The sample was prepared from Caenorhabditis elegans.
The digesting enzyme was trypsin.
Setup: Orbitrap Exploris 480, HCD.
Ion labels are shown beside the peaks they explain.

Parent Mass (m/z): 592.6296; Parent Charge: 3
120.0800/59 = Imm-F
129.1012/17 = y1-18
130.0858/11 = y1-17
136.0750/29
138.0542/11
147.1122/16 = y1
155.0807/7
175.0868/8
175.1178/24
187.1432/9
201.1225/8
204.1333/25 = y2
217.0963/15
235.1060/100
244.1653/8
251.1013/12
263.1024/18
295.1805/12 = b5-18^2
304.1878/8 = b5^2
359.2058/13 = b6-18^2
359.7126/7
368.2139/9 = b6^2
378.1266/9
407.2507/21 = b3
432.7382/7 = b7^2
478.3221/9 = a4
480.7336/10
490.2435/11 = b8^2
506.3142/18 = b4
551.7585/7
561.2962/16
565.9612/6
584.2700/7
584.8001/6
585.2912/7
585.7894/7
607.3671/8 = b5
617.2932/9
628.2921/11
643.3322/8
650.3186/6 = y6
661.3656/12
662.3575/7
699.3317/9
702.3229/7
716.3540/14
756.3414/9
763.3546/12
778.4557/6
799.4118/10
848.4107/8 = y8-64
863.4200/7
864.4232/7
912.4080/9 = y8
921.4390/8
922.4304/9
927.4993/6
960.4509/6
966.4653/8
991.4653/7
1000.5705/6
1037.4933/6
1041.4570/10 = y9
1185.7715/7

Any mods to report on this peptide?
Yes. To be listed: oxidation on M11.

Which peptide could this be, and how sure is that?
  RIHVTQEDFEM[+15.9949]AVGK, firm

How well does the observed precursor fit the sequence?
Taking 592.6297 as the calculated m/z, the error equals -0.1 ppm.

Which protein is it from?
26S proteasome regulatory subunit 8 (rpt-6, Q9XTT9), residues 385 to 399; the same sequence is also encoded elsewhere (other genes: 1).

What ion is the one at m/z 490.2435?
The identity of the m/z 490.2435 peak is b8^2: the first 8 residues (RIHVTQED), charge 2+.